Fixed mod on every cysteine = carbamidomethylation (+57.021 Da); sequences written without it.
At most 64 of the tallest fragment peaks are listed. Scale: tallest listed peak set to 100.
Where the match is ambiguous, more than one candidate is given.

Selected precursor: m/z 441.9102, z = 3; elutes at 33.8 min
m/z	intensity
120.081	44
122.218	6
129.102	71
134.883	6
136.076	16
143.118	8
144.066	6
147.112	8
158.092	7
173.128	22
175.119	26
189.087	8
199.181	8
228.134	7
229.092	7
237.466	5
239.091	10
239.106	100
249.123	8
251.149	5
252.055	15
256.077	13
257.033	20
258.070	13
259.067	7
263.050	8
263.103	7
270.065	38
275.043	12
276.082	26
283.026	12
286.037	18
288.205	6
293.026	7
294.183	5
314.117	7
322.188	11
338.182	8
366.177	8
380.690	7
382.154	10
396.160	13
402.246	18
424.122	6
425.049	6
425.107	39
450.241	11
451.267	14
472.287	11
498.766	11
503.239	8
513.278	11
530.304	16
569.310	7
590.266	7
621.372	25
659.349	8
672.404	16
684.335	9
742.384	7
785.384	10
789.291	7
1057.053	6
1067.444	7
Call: DHLHSLGIIYR
Confidence in the match: confident, 99%
Alternative assignments: -
Molecular formula: C60H94N18O16; Calculated mass: 1322.7095 Da; Error: -0.6 ppm; Matched intensity: 16%; Measured neutral mass: 1322.709 Da; Cleavage: one end was not made by the enzyme; Order taken from the database: D1-L3
Peak annotations: 175.119 y1 | 621.372 y5 | 402.246 y7-H2O++ | 136.076 Imm-Y | 451.267 y3 | 503.239 b4 | 366.177 b3 | 338.182 y2 | 590.266 b5 | 158.092 y1-NH3 | 380.690 b7++

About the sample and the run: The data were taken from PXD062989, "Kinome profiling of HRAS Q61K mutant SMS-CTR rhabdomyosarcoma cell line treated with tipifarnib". The sample material stems from Homo sapiens. The sample: strain: SMS-CTR; material: rhabdomyosarcoma cell line; genotype: HRAS Q61K mutant; extract: multiplexed kinase inhibitor bead enrichment. The protease here was trypsin. Fragment spectra were generated by HCD and measured on Q Exactive HF.